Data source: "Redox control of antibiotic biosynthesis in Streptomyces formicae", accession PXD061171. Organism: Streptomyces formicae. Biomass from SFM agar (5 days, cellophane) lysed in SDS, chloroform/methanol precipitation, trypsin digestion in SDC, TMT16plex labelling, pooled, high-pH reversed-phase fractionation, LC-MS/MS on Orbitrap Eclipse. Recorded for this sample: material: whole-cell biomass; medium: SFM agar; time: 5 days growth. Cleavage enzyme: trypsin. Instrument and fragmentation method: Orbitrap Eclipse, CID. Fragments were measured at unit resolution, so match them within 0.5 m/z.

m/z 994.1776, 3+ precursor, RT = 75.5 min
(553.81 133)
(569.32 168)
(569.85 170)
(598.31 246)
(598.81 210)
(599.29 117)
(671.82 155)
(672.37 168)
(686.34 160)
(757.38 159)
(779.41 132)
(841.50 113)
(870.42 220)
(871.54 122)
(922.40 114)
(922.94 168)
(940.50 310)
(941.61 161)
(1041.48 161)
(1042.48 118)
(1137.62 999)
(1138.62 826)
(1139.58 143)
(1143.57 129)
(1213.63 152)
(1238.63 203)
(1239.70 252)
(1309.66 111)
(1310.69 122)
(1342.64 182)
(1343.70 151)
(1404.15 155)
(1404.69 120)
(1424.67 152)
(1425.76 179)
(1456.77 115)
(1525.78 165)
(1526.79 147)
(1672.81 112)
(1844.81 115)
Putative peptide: [TMTpro]-GYATGSVTTAELTDATPAVLASHATDR - 99%
Modified residues: a TMTpro tag on the N-terminus
Theoretical neutral mass: 2979.5110 Da
Error: -0.0 ppm
Share of listed intensity explained: 69%
Bonds covered: 15 of 26
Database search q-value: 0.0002
Protein: Alkaline phosphatase (KY5_4199c, A0A291QCJ4)
Position in protein: 148-174
Neutral mass: 2979.511 Da
Fragment ions: y5 (599.29), y6 (686.34), y7 (757.38), y8 (870.42), y11 (1137.62), y11++ (569.32), y12 (1238.63), y13 (1309.66), y14 (1424.67), y15 (1525.78), b6 (841.50), b7 (940.50), b8 (1041.48), b10 (1213.63), b11 (1342.64), b11++ (671.82), b16++ (922.94), b26++ (1404.15), y8 isotope (871.54), b7 isotope (941.61), b8 isotope (1042.48), y11 isotope (1138.62), b11 isotope (1343.70), y15 isotope (1526.79)